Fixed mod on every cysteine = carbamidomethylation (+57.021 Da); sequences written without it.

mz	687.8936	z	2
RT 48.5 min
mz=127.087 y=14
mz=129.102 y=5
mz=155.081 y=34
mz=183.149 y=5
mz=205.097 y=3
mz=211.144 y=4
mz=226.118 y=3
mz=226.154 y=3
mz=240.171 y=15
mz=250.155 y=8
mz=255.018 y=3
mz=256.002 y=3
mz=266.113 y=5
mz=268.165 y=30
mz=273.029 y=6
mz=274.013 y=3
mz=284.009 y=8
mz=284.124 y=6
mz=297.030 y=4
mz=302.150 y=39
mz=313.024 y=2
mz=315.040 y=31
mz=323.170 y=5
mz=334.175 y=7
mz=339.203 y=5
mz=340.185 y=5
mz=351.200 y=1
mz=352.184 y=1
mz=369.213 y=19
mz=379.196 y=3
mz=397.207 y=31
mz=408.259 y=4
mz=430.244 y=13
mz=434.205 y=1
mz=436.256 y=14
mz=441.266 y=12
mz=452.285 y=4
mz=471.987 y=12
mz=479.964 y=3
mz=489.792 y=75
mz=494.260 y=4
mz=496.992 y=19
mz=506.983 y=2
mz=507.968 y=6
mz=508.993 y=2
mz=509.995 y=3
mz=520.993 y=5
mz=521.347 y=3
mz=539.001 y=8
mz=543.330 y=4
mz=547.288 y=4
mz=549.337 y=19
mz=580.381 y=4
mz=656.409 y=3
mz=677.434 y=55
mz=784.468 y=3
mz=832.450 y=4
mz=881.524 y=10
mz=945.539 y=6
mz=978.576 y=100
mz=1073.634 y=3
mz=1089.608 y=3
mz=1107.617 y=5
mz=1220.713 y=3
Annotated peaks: 978.576 [y(8)] | 489.792 [y(8)(2+)] | 677.434 [int. PPQIIK] | 302.150 [y(2)] | 155.081 [b(2)] | 397.207 [b(4)] | 268.165 [b(3)] | 549.337 [int. PPQII] | 369.213 [a(4)] | 240.171 [a(3)] | 436.256 [int. PPQI] | 127.087 [a(2)] | 430.244 [y(3)] | 441.266 [y(7)(2+)] | 881.524 [y(7)] | 250.155 [b(3)-H2O] | 945.539 [b(9)] | 183.149 [int. PL-CO] | 1107.617 [y(9)] | 323.170 [int. PPQ] | 340.185 [int. PLE] | 339.203 [int. PQI] | 452.285 [int. PQII] | 832.450 [b(8)] | 580.381 [int. PQIIK] | 543.330 [y(4)] | 211.144 [int. PL] | 494.260 [b(5)] | 656.409 [y(5)] | 1220.713 [y(10)] | 379.196 [b(4)-H2O] | 226.118 [int. PQ] | 205.097 [y(1)] | 784.468 [y(6)] | 1073.634 [b(10)] | 1089.608 [y(9)-H2O] | 226.154 [int. KP]
Proposed peptide: GPLEPPQIIKPW
Posterior probability: 99%
Alternatives: none found
Chemical formula: C67H103N15O16
Error: +1.4 ppm
Explained intensity: 78%
Protein: Rho guanine nucleotide exchange factor 6 (ARHGEF6, Q15052)
Protein positions: 578-589
Taxon: Homo sapiens
Precursor neutral mass: 1373.773 Da
Residues the ladder does not order: G1-P2

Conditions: The analysed material came from Homo sapiens. The fragmentation method was HCD.